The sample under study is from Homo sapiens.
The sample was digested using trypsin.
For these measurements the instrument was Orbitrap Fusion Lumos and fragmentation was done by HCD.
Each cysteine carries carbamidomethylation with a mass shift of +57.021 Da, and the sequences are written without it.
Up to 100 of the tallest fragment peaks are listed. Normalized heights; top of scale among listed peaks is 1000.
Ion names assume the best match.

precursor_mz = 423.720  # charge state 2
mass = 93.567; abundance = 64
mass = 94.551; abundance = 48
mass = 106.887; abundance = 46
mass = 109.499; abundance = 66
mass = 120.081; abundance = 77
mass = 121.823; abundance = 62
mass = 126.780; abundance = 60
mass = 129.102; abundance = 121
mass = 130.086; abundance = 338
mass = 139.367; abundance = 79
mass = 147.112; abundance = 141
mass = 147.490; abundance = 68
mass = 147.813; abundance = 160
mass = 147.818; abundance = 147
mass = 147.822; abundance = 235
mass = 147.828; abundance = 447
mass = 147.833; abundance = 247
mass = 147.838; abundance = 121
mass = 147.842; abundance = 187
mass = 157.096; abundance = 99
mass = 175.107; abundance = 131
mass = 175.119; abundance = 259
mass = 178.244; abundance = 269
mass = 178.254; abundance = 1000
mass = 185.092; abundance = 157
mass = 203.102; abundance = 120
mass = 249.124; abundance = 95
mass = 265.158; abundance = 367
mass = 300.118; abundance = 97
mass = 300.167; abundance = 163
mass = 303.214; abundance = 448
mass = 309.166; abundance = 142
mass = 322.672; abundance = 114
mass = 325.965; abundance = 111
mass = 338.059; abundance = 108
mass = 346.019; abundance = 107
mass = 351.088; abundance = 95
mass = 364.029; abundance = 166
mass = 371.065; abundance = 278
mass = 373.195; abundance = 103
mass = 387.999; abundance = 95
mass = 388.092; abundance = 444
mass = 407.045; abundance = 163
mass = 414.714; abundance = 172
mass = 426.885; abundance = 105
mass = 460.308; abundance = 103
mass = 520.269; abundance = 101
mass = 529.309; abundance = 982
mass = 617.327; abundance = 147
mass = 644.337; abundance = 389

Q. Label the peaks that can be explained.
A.
175.107,a(2)
175.119,y(1)
185.092,b(2)-H2O
203.102,b(2)
265.158,y(4)^2
300.118,b(3)-H2O
303.214,y(2)
322.672,y(5)^2
373.195,y(6)^2
414.714,parent-H2O^2
529.309,y(4)
644.337,y(5)

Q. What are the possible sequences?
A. TTDPEKR
Confidence: secure

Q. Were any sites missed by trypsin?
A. The sequence shows 1: after K6.

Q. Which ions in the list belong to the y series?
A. y1, y2, y4, y5 and y6.

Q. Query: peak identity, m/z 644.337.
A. The peak at m/z 644.337 comes from y(5), that is, the last 5 residues (DPEKR), charge 1+.

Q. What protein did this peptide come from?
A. Plasminogen (PLG, P00747), residues 166 to 172.